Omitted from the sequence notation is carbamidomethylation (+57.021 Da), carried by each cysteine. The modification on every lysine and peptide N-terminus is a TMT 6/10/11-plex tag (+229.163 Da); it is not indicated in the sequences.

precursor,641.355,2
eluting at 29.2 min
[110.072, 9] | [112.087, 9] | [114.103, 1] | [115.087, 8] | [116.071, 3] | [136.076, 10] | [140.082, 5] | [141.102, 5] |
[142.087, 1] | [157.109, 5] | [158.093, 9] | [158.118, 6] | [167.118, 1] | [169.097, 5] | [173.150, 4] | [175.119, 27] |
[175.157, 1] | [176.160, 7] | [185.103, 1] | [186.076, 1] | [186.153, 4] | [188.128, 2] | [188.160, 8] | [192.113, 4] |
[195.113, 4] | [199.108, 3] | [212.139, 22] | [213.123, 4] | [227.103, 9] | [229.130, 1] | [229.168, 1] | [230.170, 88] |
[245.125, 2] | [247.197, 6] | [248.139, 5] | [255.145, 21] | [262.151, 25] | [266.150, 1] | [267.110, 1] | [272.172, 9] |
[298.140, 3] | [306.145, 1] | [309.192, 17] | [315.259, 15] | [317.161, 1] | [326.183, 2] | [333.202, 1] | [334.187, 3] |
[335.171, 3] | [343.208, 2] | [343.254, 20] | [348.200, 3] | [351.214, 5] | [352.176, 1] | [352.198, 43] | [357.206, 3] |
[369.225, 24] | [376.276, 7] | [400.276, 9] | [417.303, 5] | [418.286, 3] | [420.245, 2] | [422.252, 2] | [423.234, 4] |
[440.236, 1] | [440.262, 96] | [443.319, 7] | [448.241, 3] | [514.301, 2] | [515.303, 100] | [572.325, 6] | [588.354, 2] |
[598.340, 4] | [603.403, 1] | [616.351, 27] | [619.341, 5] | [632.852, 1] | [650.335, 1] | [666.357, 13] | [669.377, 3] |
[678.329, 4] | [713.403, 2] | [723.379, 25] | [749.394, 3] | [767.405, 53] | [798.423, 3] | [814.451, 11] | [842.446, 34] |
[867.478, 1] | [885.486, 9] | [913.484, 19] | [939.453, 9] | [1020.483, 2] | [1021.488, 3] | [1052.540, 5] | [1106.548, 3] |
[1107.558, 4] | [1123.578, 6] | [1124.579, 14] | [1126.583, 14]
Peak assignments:
- b3, 515.303
- y4, 440.262
- tag ion, 230.170
- y7, 767.405
- y3-NH3, 352.198
- b6, 842.446
- b4, 616.351
- y1, 175.119
- y3, 369.225
- y2-NH3, 255.145
- b1, 343.254
- b7, 913.484
- a1, 315.259
- y6, 666.357
- a6, 814.451
- b2, 400.276
- immonium R-NH3, 112.087
- y2, 272.172
- internal PE, 227.103
- a7, 885.486
- y1-NH3, 158.093
- y9, 939.453
- internal AP, 169.097
- y1-H2O, 157.109
- internal AP-CO, 141.102
- y3-H2O, 351.214
- internal PP, 195.113
- y4-NH3, 423.234
- b4-H2O, 598.340
- internal TP, 199.108
- internal PEA, 298.140
- y7-H2O, 749.394
- b5, 713.403
- y4-H2O, 422.252
- a4, 588.354
- internal APP, 266.150
- internal PP-CO, 167.118
Interpretation: LGDTPEAPPR - 99%
Modified residues: only the fixed ones
Theoretical neutral mass: 1280.6928 Da
Explained intensity: 69%
Protein: EH domain-binding protein 1-like protein 1 (Ehbp1l1, Q99MS7)
Protein's organism: Mus musculus
Stretches of unproven order: none

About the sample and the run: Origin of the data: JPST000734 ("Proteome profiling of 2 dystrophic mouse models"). Species: Mus musculus. For digestion, trypsin was used. The instrument in this experiment was Q Exactive; ions were fragmented by HCD.